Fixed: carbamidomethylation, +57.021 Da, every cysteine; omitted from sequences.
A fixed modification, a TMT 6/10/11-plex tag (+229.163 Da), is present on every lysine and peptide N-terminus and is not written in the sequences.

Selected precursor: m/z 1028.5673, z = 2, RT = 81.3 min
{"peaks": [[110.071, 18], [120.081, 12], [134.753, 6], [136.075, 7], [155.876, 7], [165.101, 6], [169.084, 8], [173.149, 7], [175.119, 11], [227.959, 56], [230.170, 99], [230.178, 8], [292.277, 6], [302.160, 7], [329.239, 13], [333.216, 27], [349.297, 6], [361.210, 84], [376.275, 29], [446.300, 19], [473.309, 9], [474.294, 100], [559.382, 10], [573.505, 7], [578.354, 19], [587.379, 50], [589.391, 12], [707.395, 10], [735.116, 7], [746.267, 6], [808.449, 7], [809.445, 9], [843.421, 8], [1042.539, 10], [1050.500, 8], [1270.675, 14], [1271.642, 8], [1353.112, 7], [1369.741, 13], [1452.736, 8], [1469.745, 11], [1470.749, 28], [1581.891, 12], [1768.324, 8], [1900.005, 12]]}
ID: MILPTGATSFTEAMK
Confidence: firm
Modifications: only the fixed ones
Elemental formula: C86[13C]8H156N18[15N]2O26S2
Bond coverage: 9 of 14
Protein: Enolase (Eno, P15007)
Species: Drosophila melanogaster
Measured neutral mass: 2055.120 Da
Labelled peaks: Imm-F at 120.081; whole tag at 230.170; a1 at 333.216; b1 at 361.210; y1 at 376.275; a2 at 446.300; b2 at 474.294; a3 at 559.382; y3 at 578.354; b3 at 587.379; y4 at 707.395; y5 at 808.449; y7 at 1042.539; y10 at 1271.642; y12-NH3 at 1452.736; y12 at 1469.745

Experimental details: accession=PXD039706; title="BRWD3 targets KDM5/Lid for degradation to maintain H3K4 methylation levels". Species: Drosophila melanogaster. Protease: trypsin. These are HCD spectra acquired on Orbitrap Fusion.